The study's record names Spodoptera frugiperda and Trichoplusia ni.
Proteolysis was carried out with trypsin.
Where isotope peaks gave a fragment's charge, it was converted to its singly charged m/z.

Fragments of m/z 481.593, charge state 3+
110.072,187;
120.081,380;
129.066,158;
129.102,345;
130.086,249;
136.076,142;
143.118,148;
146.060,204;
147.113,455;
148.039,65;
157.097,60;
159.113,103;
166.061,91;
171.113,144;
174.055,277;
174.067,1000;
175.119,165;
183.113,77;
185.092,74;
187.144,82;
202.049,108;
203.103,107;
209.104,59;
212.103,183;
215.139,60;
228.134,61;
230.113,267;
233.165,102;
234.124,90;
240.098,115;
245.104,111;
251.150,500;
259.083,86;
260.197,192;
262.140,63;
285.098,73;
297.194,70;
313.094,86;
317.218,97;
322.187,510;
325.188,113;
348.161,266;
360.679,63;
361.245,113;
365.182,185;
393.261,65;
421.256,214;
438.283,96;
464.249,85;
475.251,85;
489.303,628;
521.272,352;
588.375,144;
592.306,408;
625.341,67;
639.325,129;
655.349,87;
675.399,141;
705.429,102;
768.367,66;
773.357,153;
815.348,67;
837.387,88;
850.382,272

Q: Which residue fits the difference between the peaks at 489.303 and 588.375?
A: Gap 99.072: valine (V), residue mass 99.068.

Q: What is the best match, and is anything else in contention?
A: LHAVW(diox)ESVGATLK
ID confidence: very likely

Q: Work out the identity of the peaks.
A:
- 147.113: y(1)
- 260.197: y(2)
- 361.245: y(3)
- 489.303: y(5)
- 588.375: y(6)
- 675.399: y(7)
- 251.150: b(2)
- 322.187: b(3)
- 421.256: b(4)
- 639.325: b(5)
- 768.367: b(6)
- 129.102: y(1)-H2O
- 130.086: y(1)-NH3
- 837.387: b(7)-H2O
- 393.261: a(4)
- 212.103: internal GAT-H2O
- 228.134: internal VGA
- 230.113: internal GAT
- 110.072: immonium H